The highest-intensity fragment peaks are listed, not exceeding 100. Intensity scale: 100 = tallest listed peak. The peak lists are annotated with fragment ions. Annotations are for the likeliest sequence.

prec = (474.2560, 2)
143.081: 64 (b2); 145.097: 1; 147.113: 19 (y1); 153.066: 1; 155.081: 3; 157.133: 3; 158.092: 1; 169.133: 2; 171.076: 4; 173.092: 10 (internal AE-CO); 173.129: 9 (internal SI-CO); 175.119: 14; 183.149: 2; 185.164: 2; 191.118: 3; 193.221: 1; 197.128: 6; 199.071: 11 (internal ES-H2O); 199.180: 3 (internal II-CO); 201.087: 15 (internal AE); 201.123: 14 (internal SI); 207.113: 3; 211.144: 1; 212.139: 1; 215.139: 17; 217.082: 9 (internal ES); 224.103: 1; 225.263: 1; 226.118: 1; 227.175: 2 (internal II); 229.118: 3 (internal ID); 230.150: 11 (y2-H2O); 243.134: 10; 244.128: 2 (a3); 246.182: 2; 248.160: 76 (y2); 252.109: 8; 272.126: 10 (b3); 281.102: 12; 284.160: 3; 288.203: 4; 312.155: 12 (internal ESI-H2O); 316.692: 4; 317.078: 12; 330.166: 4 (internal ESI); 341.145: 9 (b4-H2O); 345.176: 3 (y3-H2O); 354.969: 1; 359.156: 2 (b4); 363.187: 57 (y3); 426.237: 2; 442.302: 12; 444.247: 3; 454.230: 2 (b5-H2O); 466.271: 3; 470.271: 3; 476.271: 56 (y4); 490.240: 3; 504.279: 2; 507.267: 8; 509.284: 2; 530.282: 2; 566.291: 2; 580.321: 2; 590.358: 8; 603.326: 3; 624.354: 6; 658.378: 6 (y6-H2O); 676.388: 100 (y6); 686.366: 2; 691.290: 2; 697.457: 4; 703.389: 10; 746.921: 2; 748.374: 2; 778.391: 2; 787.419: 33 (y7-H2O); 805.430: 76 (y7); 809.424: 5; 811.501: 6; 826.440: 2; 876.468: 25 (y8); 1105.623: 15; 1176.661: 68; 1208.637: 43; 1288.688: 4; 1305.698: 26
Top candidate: AAESIIDTK
Confidence: 0.99
Modifications: none; Error: +0.3 ppm; Matched intensity: 63%; Backbone bonds with an ion: 8 of 8; Protein: DNA-directed RNA polymerase I subunit RPA49 (Polr1e, Q8K202); Location: 234-242; Organism: Mus musculus; Precursor neutral mass: 946.497 Da; Order not fixed by the main ion series: none

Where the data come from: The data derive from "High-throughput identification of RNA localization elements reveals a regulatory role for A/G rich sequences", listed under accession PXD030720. Species sampled: Mus musculus. Sample conditions: material: RNA pull-down eluate from differentiated neuronal cell lysate; extract: desthiobiotinylated RNA affinity purification. Digested with trypsin. Instrument: Q Exactive HF. The software merged each recognised isotope cluster into one peak at charge 1.